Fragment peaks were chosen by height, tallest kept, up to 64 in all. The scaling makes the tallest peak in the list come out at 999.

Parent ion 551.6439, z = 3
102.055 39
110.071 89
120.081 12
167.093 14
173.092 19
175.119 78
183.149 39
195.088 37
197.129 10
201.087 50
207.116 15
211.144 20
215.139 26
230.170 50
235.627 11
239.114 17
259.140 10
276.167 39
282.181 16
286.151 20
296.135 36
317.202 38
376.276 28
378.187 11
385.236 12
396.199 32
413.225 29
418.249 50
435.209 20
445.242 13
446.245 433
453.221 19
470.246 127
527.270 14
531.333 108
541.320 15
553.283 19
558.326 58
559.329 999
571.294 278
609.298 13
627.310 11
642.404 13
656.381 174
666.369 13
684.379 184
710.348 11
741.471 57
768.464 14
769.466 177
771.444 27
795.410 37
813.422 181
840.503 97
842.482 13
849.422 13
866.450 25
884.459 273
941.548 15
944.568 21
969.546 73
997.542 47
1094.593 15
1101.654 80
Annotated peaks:
y1: 175.119
y2: 276.167
y3: 413.225
y3^2+: 207.116
y4: 470.246
y4^2+: 235.627
y5: 571.294
y5^2+: 286.151
y6: 684.379
y7: 813.422
y8: 884.459
y9: 997.542
y10: 1094.593
b1: 317.202
b2: 446.245
b3: 559.329
b4: 656.381
b5: 769.466
b6: 840.503
b7: 969.546
y2-17: 259.140
y3-17: 396.199
y4-17: 453.221
y5-18: 553.283
y6-18: 666.369
y7-18: 795.410
y8-18: 866.450
b3-18: 541.320
a2: 418.249
a3: 531.333
a5: 741.471
a7: 941.548
internal GH-28: 167.093
internal AE-28: 173.092
internal LP-28: 183.149
internal GH: 195.088
internal LT-18: 197.129
internal AE: 201.087
internal LP: 211.144
internal LT: 215.139
internal HT: 239.114
internal PIA: 282.181
internal TGH: 296.135
imm E: 102.055
imm H: 110.071
tag ion: 230.170
Sequences that fit:
* [+229.1629]-SELPIAELTGHTR (99%)
Modifications: a TMT 6/10/11-plex tag on the N-terminus
Chemical formula: C69[13C]4H122N19[15N]O23
Monoisotopic mass: 1651.9096 Da
Error: +0.1 ppm
Share of listed intensity explained: 91%
Bonds covered: 12 of 12
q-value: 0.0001
Protein's organism: Homo sapiens
Observed mass: 1651.910 Da

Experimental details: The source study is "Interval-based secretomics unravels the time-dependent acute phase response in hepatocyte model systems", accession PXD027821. Sampled organism(s): Homo sapiens. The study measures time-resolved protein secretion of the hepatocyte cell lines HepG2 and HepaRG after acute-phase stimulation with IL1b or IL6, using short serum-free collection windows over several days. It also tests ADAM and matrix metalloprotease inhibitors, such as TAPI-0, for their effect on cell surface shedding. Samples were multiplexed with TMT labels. Sample details: material: secretome (cell culture supernatant). Proteolysis was carried out with trypsin. MS used: Q Exactive.